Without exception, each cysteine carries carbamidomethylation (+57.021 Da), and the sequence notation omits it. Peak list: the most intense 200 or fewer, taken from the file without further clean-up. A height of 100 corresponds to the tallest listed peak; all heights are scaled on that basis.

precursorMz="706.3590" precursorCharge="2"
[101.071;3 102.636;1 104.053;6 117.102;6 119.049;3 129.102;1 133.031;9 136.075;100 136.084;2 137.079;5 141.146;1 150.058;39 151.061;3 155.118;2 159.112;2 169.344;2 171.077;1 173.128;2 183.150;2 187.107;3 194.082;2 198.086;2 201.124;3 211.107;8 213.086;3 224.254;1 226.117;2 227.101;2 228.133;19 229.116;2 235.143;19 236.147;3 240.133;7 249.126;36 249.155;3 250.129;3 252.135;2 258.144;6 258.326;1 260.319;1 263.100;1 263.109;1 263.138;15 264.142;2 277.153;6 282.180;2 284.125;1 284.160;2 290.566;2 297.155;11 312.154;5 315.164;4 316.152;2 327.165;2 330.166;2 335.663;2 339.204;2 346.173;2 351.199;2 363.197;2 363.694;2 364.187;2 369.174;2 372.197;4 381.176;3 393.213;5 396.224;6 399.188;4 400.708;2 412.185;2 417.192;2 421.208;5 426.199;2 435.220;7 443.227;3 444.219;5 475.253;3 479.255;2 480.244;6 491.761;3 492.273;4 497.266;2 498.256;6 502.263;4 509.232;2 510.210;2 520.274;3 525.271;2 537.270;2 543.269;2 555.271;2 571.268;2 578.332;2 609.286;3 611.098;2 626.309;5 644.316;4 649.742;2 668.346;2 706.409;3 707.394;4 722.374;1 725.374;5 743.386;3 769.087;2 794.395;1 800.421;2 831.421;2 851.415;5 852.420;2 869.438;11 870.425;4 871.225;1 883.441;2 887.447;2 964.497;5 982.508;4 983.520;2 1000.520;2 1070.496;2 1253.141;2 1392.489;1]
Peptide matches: {"VQSVETVGSLYVM": "99%"}
Modified residues: none | Elemental formula: C62H102N14O21S | Calculated mass: 1410.7065 Da | Error: -2.1 ppm | Explained intensity: 66% | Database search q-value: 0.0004 | From protein: Fibrinogen alpha chain (LOC106578169, A0A1S3N9Y0) | Protein's organism: Salmo salar | Precursor neutral mass: 1410.703 Da | Termini: one end was not made by the enzyme
Peak identities: y1 150.058, y2 249.126, y3 412.185, y4 525.271, y8 869.438, b2 228.133, b3 315.164, b5 543.269, b6 644.316, b7 743.386, b8 800.421, b9 887.447, b10 1000.520, y8-H2O 851.415, b2-NH3 211.107, b3-H2O 297.155, b4-H2O 396.224, b6-H2O 626.309, b7-H2O 725.374, b9-NH3 870.425, b10-H2O 982.508, internal-SV-CO 159.112, internal-SV 187.107, internal-VE 229.116, internal-YV-CO 235.143, internal-TVG-H2O 240.133, internal-TVG 258.144, internal-YV 263.138, internal-LY 277.153, internal-VET-H2O 312.154, internal-VET 330.166, internal-SLY-H2O 346.173, internal-SLY 364.187, internal-SVET 417.192, internal-GSLY 421.208, Imm-Q 101.071, Imm-M 104.053, Imm-Y 136.075, Imm-Y M+1 137.079, y1 M+1 151.061, internal-YV-CO M+1 236.147, y2 M+1 250.129, internal-YV M+1 264.142, y8-H2O M+1 852.420, b10-H2O M+1 983.520

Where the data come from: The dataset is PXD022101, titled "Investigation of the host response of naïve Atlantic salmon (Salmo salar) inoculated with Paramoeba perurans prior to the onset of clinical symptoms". Sample source (organism): Salmo salar. Digest: trypsin. The spectra come from Q Exactive, and fragmentation was by HCD.